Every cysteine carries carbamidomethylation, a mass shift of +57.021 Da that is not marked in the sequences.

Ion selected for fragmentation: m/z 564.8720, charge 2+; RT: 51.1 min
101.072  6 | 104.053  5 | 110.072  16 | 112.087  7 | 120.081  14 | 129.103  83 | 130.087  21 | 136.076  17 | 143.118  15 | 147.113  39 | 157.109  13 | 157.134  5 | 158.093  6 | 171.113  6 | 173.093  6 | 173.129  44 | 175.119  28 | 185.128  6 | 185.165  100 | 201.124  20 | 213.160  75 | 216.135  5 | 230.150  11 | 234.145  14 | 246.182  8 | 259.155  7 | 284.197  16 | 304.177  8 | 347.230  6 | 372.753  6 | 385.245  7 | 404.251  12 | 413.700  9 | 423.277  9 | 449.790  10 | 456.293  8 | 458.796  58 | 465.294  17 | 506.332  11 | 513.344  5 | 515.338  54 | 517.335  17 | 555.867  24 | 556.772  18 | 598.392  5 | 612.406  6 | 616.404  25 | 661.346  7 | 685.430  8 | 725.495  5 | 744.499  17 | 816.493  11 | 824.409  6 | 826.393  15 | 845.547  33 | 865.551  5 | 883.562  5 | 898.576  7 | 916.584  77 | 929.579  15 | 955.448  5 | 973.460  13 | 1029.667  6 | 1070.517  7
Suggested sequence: VLATKVLGTVK
Posterior probability: 0.50
Lower-ranked matches: VIATKVLGTVK, 0.50
Measured neutral mass: 1127.729 Da
Peak assignments for the first candidate: {"129.10": "y1-18", "130.09": "y1-17", "143.12": "int LG-28", "147.11": "y1", "157.13": "int LA-28", "171.11": "int LG", "173.09": "int AT", "173.13": "int TV-28", "185.13": "int LA", "185.17": "a2", "201.12": "int TV", "213.16": "b2", "230.15": "int TK", "246.18": "y2", "284.20": "b3", "347.23": "y3", "372.75": "y7^2+", "385.25": "b4", "404.25": "y4", "423.28": "y8^2+", "449.79": "y9-18^2+", "458.80": "y9^2+", "506.33": "y10-18^2+", "513.34": "b5", "515.34": "y10^2+", "517.34": "y5", "555.87": "p-18^2+", "598.39": "y6-18", "612.41": "b6", "616.40": "y6", "725.50": "b7", "744.50": "y7", "845.55": "y8", "865.55": "b9-18", "883.56": "b9", "898.58": "y9-18", "916.58": "y9", "1029.67": "y10"}

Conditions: The sample under study is from Homo sapiens. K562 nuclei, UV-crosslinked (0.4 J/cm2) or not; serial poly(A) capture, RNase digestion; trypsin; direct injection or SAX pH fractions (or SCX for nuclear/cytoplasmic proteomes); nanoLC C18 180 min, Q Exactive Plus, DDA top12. The sample: strain: K562; material: cytoplasmic fraction; extract: total protein; method: nanoLC-MS/MS Q Exactive Plus, data-dependent; fraction: unfractionated. enzyme=trypsin. Which fragmentation method? HCD.